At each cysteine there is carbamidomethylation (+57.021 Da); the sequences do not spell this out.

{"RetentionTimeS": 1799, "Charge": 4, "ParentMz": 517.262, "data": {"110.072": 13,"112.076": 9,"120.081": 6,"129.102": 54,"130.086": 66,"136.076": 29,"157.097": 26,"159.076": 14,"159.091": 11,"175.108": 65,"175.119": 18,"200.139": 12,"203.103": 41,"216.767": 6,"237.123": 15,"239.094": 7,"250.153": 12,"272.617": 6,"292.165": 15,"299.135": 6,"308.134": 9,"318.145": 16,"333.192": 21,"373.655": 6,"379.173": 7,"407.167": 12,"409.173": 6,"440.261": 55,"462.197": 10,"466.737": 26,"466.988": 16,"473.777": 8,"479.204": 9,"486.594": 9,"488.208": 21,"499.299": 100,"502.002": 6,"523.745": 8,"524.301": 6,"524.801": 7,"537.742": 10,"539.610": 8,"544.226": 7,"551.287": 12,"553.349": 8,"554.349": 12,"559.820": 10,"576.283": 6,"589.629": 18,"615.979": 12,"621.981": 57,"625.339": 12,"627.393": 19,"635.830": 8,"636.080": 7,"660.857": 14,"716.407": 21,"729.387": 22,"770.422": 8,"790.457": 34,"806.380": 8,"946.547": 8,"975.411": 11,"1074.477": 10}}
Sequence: TTPDGHHAMATGVYKPQVR
Posterior probability: 99%
Modifications: none
Bonds covered: 13 of 18
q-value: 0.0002
Measured neutral mass: 2065.019 Da
Residues the ladder does not order: G5-H6, G12-V13, P16-V18
Annotated peaks: 499.299 y4+; 175.108 a2+; 621.981 y17+++; 129.102 GV-CO internal; 203.103 b2+; 790.457 y6+; 136.076 immonium Y; 157.097 GV internal; 466.737 y17++++; 729.387 y13++; 627.393 y5+; 175.119 y1+; 589.629 y16+++; 466.988 y17++++ iso1; 292.165 YK internal; 660.857 y12++; 159.076 TG internal; 110.072 immonium H; 407.167 PDGH internal; 250.153 y4++; 551.287 y15+++; 625.339 y11++; 559.820 y10++; 486.594 y13+++; 473.777 y8++; 946.547 y8+; 544.226 PDGHH internal; 524.801 y9++ iso1; 524.301 y9++

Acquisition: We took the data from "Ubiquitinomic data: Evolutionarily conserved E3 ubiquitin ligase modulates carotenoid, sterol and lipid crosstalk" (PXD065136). Sample species: Phaffia rhodozyma. Experimental condition: strain: CBS 6938; material: cells; time: 12 h culture; extract: K-ε-GG ubiquitin remnant peptide enrichment. Digestion enzyme: trypsin. The instrument was Q Exactive HF-X, and the fragmentation method was HCD.